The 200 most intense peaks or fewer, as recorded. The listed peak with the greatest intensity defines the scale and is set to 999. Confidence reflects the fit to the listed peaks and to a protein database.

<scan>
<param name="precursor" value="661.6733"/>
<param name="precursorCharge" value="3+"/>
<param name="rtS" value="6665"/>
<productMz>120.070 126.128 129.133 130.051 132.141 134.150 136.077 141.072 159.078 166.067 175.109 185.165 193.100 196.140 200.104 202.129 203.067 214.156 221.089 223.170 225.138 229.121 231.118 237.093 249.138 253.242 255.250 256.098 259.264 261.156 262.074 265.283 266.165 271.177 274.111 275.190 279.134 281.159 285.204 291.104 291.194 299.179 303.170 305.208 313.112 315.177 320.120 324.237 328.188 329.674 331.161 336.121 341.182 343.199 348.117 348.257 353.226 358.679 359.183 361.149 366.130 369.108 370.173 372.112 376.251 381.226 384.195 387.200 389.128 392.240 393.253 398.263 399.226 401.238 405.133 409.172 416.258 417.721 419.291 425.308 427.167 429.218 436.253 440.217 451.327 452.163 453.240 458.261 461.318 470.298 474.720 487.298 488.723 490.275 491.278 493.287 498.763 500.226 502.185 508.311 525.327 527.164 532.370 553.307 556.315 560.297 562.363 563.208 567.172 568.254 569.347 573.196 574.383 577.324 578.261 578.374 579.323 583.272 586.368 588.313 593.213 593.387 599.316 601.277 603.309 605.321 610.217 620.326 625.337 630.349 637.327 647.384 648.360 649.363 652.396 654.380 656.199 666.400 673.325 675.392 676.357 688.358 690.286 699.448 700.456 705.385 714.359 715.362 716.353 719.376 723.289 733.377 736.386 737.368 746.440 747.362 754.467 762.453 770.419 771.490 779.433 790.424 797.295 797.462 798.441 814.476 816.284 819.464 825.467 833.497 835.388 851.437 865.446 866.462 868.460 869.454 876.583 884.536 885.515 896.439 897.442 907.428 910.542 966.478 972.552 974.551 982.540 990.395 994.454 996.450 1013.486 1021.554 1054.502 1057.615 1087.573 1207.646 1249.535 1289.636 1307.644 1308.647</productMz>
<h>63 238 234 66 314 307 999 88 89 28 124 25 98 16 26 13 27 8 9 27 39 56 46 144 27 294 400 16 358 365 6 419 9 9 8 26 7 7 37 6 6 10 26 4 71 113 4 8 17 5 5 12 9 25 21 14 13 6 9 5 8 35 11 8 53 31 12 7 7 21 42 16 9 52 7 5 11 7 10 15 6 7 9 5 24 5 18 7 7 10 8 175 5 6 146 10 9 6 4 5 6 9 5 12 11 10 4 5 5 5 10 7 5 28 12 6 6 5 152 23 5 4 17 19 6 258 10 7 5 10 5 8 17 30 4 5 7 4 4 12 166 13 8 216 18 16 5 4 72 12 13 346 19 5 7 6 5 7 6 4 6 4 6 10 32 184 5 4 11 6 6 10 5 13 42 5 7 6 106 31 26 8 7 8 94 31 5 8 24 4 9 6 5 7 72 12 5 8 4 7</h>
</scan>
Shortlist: {"[+304.2071]-ADNAGYDSADLVAQLR": "99%"}
Modified residues: a TMTpro tag on the N-terminus | Chemical formula: C78[13C]7H136N22[15N]2O30 | Mass error: -2.5 ppm | Share of listed intensity explained: 51% | Bond coverage: 13 of 15 | Measured neutral mass: 1981.998 Da | Termini: one end was not made by the enzyme
Labelled peaks: 136.08 = Y immonium; 733.38 = b(5); 132.14 = reporter ion; 134.15 = reporter ion; 605.32 = b(3); 126.13 = reporter ion; 129.13 = reporter ion; 699.45 = y(6); 814.48 = y(7); 487.30 = y(4); 676.36 = b(4); 586.37 = y(5); 491.28 = b(2); 885.52 = y(8); 972.55 = y(9); 159.08 = internal SA; 716.35 = b(5)-NH3; 1087.57 = y(10); 376.25 = b(1); 896.44 = b(6); 577.32 = a(3); 203.07 = internal DS; 897.44 = b(6) M+1; 200.10 = internal AQ; 348.12 = internal YDS-H2O; 700.46 = y(6) M+1; 648.36 = a(4); 328.19 = internal DLV; 705.39 = a(5); 348.26 = a(1); 336.12 = internal GYD; 416.26 = y(3); 399.23 = y(7)-NH3^2; 271.18 = y(2)-NH3; 1289.64 = y(12)-H2O; 366.13 = internal YDS; 389.13 = internal DSAD

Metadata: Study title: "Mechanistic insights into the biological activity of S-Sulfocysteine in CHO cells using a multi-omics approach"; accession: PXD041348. Sample organism: Cricetulus griseus. Sample details: run type: fraction series; strain: CHO-K1 GS; material: cells; extract: tryptic peptides, high pH reversed-phase fraction; fraction: fraction 2. Peptides were generated by digestion with trypsin. Mass spectrometer used: timsTOF Pro.